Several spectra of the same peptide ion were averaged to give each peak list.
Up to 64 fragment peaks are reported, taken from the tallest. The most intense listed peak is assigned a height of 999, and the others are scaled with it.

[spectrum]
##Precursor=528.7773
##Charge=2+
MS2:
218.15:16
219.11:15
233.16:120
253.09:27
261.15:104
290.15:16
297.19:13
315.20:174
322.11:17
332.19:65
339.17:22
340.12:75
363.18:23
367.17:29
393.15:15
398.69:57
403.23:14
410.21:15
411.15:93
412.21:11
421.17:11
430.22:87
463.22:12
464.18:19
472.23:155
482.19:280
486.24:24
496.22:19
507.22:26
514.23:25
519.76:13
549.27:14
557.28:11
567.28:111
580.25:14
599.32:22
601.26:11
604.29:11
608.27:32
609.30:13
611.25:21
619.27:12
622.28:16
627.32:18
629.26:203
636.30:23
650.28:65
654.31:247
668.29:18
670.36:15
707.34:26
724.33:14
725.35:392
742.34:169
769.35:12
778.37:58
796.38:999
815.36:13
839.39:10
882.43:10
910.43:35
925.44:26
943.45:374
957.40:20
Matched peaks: 218.15 = y2 +AK, 315.20 = y3 +P, 430.22 = y4 +D, 567.28 = y5 +H, 654.31 = y6 +S, 725.35 = y7 +A, 363.18 = y7(2+), 796.38 = y8 +A, 398.69 = y8(2+), 943.45 = y9 +F, 472.23 = y9(2+), 261.15 = b2 +IF, 332.19 = b3 +A, 403.23 = b4 +A, 627.32 = b6 +SH, 742.34 = b7 +D, 839.39 = b8 +P, 910.43 = b9 +A, 297.19 = y3-H2O, 412.21 = y4-H2O, 549.27 = y5-H2O, 636.30 = y6-H2O, 707.34 = y7-H2O, 778.37 = y8-H2O, 925.44 = y9-H2O, 463.22 = y9-H2O(2+), 609.30 = b6-H2O, 724.33 = b7-H2O, 233.16 = a2, 599.32 = a6, 882.43 = a9, 519.76 = p-H2O(2+), 219.11 = int. FA, 253.09 = int. HD, 290.15 = int. FAA, 322.11 = int. SHD-H2O, 340.12 = int. SHD, 367.17 = int. AASH, 411.15 = int. ASHD, 421.17 = int. HDPA
Rank 1: IFAASHDPAK (very high, 99%)
Modified residues: none
Molecular formula: C48H73N13O14
Theoretical neutral mass: 1055.5400 Da
Backbone bonds with an ion: 9 of 9
Organism: Zea mays
Residues the ladder does not order: none

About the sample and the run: The sample under study is from Zea mays. Ion dissociation was performed by CID.